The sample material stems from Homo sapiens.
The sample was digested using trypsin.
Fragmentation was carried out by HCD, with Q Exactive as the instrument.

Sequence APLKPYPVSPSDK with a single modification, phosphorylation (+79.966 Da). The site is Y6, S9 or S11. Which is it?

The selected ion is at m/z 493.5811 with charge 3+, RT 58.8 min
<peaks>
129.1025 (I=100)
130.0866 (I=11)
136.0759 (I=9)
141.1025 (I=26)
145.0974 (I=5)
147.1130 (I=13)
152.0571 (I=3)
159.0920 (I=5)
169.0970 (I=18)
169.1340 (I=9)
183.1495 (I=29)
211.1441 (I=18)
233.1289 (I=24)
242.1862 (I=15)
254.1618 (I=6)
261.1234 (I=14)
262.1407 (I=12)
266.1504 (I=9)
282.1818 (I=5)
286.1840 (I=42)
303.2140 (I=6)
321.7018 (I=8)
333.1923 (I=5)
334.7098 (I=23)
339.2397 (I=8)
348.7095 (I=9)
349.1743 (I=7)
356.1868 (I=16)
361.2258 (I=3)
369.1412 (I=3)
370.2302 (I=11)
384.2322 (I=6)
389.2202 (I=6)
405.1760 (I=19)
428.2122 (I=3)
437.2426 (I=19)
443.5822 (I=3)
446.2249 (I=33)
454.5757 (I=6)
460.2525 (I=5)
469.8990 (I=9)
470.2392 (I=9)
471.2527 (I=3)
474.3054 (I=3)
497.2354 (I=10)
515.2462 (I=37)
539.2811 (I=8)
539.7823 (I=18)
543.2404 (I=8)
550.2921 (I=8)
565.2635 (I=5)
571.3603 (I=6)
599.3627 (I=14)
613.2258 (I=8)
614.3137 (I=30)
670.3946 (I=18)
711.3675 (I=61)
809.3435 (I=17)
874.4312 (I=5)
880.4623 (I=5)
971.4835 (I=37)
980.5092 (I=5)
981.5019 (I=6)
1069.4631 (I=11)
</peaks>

Modification site S9, peptide APLKPYPVS[Phospho]PSDK. The evidence from y3 at 349.1743 and y4 at 446.2249 fits S9 and not S11. The signal assigned to y7(2+) at 405.1760, b6 at 670.3946 and y7 at 809.3435 is compatible with S9 and not with Y6.

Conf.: 99%
What each peak is: 147.11 -> y1 | 262.14 -> y2 | 349.17 -> y3 | 446.22 -> y4 | 613.23 -> y5 | 809.34 -> y7 | 405.18 -> y7(2+) | 1069.46 -> y9 | 169.10 -> b2 | 282.18 -> b3 | 670.39 -> b6 | 384.23 -> b7(2+) | 129.10 -> y1-H2O | 130.09 -> y1-NH3 | 428.21 -> y4-H2O | 515.25 -> y5-H3PO4 | 614.31 -> y6-H3PO4 | 711.37 -> y7-H3PO4 | 356.19 -> y7-H3PO4(2+) | 874.43 -> y8-H3PO4 | 971.48 -> y9-H3PO4 | 550.29 -> y10-H3PO4(2+) | 141.10 -> a2 | 183.15 -> int PL-CO | 211.14 -> int PL | 233.13 -> int PY-CO | 242.19 -> int LK | 261.12 -> int PY | 339.24 -> int PLK | 389.22 -> int KPY | 136.08 -> immonium Y